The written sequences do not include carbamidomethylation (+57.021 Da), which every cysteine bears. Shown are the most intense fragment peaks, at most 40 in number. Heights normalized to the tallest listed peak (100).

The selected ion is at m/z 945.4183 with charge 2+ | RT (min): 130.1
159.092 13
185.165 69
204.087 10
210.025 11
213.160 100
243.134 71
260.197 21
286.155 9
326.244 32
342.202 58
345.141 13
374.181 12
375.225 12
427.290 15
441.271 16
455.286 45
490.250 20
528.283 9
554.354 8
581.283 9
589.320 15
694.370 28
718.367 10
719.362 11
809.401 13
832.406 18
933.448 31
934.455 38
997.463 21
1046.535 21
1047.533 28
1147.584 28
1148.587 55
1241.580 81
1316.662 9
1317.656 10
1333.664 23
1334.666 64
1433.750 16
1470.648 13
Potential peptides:
1. GGTGFGGDPFGMDLGAFMR (90%)
Mods: none; Chemical formula: C83H120N22O25S2; Intensity explained: 15%; Cleavages seen: 6 of 18; Species: Salmo salar; Measured neutral mass: 1888.822 Da; Termini: one end was not made by the enzyme
Marked peaks: 581.283: y5; 694.370: y6; 809.401: y7; 997.463: y9; 1241.580: y11; 1470.648: y14

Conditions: Sample species: Salmo salar. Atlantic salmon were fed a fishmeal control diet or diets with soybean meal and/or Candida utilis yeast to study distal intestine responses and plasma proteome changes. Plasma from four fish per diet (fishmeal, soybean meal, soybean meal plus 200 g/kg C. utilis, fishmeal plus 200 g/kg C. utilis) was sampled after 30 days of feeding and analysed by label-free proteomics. Enzymatic digestion was performed using trypsin. Instrument | Q Exactive.